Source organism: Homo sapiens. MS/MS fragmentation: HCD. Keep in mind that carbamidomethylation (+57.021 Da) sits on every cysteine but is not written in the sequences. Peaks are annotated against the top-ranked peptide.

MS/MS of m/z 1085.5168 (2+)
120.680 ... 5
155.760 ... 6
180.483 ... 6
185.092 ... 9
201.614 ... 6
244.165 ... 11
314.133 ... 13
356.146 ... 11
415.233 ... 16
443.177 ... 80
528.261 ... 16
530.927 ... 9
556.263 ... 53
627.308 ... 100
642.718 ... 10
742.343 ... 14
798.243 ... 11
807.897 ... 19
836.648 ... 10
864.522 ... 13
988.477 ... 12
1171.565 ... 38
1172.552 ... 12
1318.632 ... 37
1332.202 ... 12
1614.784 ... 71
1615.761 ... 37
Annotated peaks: y2 (244.165); y4 (415.233); y6 (627.308); y7 (742.343); y12 (1171.565); y13 (1318.632); y16 (1614.784); y16^2 (807.897); b2 (185.092); b3 (314.133); b4 (443.177); b5 (556.263); int. PEE (356.146)
Best candidate: SPEELPAQFGGTLTDPDGNPK
Probability: 99%
Other contenders: none close
Modified residues: none
Molecular formula: C94H144N24O35
Calculated monoisotopic mass: 2169.0226 Da
Error: -1.6 ppm
Bonds covered: 10 of 20
Source protein: SEC14-like protein 3 (SEC14L3, Q9UDX4)
Location: 233-253
Protein's organism: Homo sapiens
Measured neutral mass: 2169.019 Da